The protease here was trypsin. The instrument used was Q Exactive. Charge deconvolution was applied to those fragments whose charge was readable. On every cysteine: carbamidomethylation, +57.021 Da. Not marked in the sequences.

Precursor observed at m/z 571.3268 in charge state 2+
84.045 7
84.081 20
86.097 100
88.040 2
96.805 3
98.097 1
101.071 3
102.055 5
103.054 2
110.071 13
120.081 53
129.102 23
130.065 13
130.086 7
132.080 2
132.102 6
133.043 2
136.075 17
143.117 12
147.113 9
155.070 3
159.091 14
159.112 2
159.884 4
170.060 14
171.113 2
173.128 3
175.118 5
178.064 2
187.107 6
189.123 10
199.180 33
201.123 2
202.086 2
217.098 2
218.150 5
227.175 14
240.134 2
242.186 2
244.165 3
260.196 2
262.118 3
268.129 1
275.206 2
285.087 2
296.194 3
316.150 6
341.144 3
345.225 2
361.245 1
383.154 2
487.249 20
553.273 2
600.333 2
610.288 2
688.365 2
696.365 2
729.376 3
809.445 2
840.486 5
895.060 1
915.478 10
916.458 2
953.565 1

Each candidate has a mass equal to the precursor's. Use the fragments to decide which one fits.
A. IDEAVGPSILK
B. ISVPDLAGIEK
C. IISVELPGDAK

C.

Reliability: 99%
Peak labels: 147.113 = y1; 218.150 = y2; 487.249 = y5; 600.333 = y6; 729.376 = y7; 915.478 = y9; 227.175 = b2; 129.102 = y1-18; 130.086 = y1-17; 201.123 = y2-17; 316.150 = y3-17; 296.194 = b3-18; 199.180 = a2; 159.112 = int. SV-28; 187.107 = int. SV; 341.144 = int. PGDA; 84.045 = imm(E-18); 84.081 = imm(K-17); 86.097 = imm(L/I); 88.040 = imm(D); 102.055 = imm(E)